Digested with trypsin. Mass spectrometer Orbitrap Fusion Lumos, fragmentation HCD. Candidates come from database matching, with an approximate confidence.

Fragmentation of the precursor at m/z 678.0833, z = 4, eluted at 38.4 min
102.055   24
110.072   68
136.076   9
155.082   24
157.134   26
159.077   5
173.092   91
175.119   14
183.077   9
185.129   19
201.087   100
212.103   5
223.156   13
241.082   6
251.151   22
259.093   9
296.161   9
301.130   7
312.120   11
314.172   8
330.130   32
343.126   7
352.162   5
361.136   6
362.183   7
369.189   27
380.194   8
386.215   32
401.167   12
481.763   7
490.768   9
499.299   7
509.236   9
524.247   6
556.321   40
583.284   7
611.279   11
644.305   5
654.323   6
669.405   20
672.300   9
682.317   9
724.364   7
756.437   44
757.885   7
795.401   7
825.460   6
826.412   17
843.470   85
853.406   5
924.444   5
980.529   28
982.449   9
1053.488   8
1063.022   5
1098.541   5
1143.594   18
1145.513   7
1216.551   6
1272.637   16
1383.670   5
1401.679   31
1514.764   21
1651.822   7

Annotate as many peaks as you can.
{"175.119": "y1 +R", "386.215": "y3 +PN", "499.299": "y4 +L", "556.321": "y5 +G", "669.405": "y6 +L", "756.437": "y7 +S", "843.470": "y8 +S", "980.529": "y9 +H", "490.768": "y9^2", "1143.594": "y10 +Y", "1272.637": "y11 +E", "1401.679": "y12 +E", "1514.764": "y13 +L", "757.885": "y13^2", "1651.822": "y14 +H", "826.412": "y14^2", "1063.022": "y19^2", "1098.541": "y20^2 +A", "201.087": "b2 +AE", "330.130": "b3 +E", "401.167": "b4 +A", "369.189": "y3-17", "825.460": "y8-18", "481.763": "y9-18^2", "1383.670": "y12-18", "183.077": "b2-18", "312.120": "b3-18", "173.092": "a2", "157.134": "AL-28 internal", "159.077": "AS internal", "185.129": "AL internal", "212.103": "PN internal", "223.156": "LH-28 internal", "241.082": "EE-18 internal", "251.151": "LH internal", "259.093": "EE internal", "296.161": "EAL-18 internal", "301.130": "YH internal", "314.172": "EAL internal", "361.136": "SGSE internal", "362.183": "ELH-18 internal", "380.194": "ELH internal", "509.236": "HLEE internal", "102.055": "immonium E", "110.072": "immonium H", "136.076": "immonium Y"}

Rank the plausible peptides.
AEEALASGSELHLEEYHSSLGLPNR 99%

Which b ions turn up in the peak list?
b2, b3 and b4.

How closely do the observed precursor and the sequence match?
Against the calculated m/z of 678.0833, the error is 0.0 ppm.

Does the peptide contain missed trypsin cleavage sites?
Zero.